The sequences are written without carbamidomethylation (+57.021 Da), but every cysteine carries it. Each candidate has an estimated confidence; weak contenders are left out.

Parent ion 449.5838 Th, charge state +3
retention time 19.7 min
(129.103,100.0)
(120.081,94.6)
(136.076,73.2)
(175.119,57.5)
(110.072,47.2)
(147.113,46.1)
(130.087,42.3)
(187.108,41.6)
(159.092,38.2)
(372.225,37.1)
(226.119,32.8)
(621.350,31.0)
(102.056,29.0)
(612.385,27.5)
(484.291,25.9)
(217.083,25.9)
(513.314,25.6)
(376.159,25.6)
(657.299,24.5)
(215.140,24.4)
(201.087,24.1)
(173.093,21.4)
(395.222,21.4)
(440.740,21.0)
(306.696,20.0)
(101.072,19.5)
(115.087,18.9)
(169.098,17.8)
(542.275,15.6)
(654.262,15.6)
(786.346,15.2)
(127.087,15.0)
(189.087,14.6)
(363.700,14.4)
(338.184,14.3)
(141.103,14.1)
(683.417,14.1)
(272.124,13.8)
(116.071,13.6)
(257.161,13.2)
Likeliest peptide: DVLRHPAWPQK
Confidence in the match: 99%
Not ruled out: none
Mods: none | Elemental formula: C62H95N19O15 | Calculated monoisotopic mass: 1345.7255 Da | Mass error: +3.0 ppm | Cleavages seen: 5 of 10 | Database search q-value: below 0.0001 | Taxon: Mus musculus | Measured neutral mass: 1345.730 Da | Order not fixed by the main ion series: D1-R4, P6-A7, P9-Q10
Matched peaks: 101.07 Imm-Q, 110.07 Imm-H, 129.10 y1-H2O, 130.09 y1-NH3, 147.11 y1, 159.09 Imm-W, 187.11 a2, 257.16 y2-H2O, 363.70 y6++, 372.23 y3, 395.22 b7++, 484.29 b4, 621.35 b5

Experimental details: The sample was prepared from Mus musculus. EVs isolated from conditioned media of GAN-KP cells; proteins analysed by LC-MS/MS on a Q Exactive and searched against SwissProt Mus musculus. Conditions of this sample: strain: GAN-KP gastric cancer cells; material: extracellular vesicles from conditioned medium. Enzymatic digestion was performed using trypsin. Data acquired on Q Exactive.